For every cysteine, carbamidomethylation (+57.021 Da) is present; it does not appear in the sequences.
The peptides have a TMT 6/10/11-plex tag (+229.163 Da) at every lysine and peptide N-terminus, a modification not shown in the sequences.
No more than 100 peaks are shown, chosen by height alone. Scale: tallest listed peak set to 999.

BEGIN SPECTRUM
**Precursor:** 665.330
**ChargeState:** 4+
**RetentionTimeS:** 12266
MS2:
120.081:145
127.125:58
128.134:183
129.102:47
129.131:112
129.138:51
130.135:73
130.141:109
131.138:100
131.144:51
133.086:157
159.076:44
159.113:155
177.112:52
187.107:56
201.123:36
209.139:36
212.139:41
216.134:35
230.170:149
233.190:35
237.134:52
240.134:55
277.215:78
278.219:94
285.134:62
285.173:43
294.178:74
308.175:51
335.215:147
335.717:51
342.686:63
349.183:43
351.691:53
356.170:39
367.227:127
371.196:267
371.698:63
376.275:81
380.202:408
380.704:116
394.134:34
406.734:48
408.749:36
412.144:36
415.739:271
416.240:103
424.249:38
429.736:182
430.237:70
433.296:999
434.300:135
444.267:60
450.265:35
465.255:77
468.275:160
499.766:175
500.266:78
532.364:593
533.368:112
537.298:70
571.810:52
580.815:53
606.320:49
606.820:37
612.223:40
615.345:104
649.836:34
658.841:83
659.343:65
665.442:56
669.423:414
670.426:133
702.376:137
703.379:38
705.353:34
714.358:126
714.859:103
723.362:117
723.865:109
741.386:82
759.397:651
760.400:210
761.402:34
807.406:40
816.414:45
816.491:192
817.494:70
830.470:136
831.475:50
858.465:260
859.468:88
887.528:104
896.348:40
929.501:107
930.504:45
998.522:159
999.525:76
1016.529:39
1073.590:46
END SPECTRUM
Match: HTFSGVASVES(ph)SSGEAFHVGK - 75% or HTFSGVASVESSS(ph)GEAFHVGK - 10% or HTFSGVASVESS(ph)SGEAFHVGK - 10%
Precursor neutral mass: 2657.291 Da
Marked peaks under the best match: 376.275 (y1), 433.296 (y2), 532.364 (y3), 669.423 (y4), 335.215 (y4++), 816.491 (y5), 408.749 (y5++), 887.528 (y6), 444.267 (y6++), 1073.590 (y8), 537.298 (y8++), 580.815 (y9++), 367.227 (b1), 468.275 (b2), 615.345 (b3), 308.175 (b3++), 702.376 (b4), 351.691 (b4++), 759.397 (b5), 380.202 (b5++), 858.465 (b6), 429.736 (b6++), 929.501 (b7), 465.255 (b7++), 1016.529 (b8), 571.810 (y9-H2O++), 658.841 (y11-H3PO4++), 723.362 (y12-H3PO4++), 816.414 (y14-H3PO4++), 450.265 (b2-H2O), 342.686 (b4-H2O++), 741.386 (b5-H2O), 371.196 (b5-H2O++), 998.522 (b8-H2O), 499.766 (b8-H2O++), 830.470 (a6), 159.076 (internal AS), 159.113 (internal SV-CO), 187.107 (internal SV), 209.139 (internal HV-CO), 237.134 (internal HV), 285.134 (internal FH), 356.170 (internal AFH), 120.081 (imm. F), 230.170 (whole tag), 127.125 (reporter), 128.134 (reporter), 129.131 (reporter), 129.138 (reporter), 130.135 (reporter), 130.141 (reporter), 131.138 (reporter), 131.144 (reporter), 335.717 (y4++ M+1), 371.698 (b5-H2O++ M+1), 380.704 (b5++ M+1), 430.237 (b6++ M+1), 434.300 (y2 M+1), 500.266 (b8-H2O++ M+1), 533.368 (y3 M+1), 659.343 (y11-H3PO4++ M+1), 670.426 (y4 M+1), 703.379 (b4 M+1), 723.865 (y12-H3PO4++ M+1), 760.400 (b5 M+1), 761.402 (b5 M+2), 817.494 (y5 M+1), 831.475 (a6 M+1), 859.468 (b6 M+1), 930.504 (b7 M+1), 999.525 (b8-H2O M+1)

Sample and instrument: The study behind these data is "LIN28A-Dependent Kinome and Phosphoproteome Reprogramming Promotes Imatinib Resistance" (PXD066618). organism=Homo sapiens. Conditions of this sample: material: cells; medium: IMDM with GlutaMAX and 10% fetal bovine serum; extract: pSer/pThr phosphopeptides (Ti4+-IMAC). The digesting enzyme was trypsin. Recorded with HCD fragmentation (instrument: Q Exactive Plus).